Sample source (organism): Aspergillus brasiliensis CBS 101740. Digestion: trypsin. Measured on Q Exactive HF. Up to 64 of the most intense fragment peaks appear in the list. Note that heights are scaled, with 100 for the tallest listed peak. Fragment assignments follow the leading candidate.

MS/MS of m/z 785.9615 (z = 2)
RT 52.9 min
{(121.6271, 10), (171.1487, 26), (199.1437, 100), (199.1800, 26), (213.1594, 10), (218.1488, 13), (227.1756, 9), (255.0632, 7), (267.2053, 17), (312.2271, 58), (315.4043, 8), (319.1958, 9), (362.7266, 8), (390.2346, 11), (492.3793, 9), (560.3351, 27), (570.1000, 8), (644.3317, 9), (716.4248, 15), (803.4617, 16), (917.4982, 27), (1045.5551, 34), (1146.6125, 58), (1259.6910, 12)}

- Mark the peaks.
  218.1488 is y2; 319.1958 is y3; 390.2346 is y4; 560.3351 is y6; 716.4248 is y8; 803.4617 is y9; 917.4982 is y10; 1045.5551 is y12; 1146.6125 is y13; 1259.6910 is y14; 199.1437 is b2; 312.2271 is b3; 171.1487 is a2; 199.1800 is int LI-CO; 213.1594 is int VL; 227.1756 is int LI

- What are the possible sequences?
  VVLITGANSGVGLATAK
How sure: 0.99
Lower-ranked matches: none found

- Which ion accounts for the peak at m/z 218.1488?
  The ion y2 accounts for m/z 218.1488: the last 2 residues (AK), charge 1+.

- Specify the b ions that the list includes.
  b2 and b3.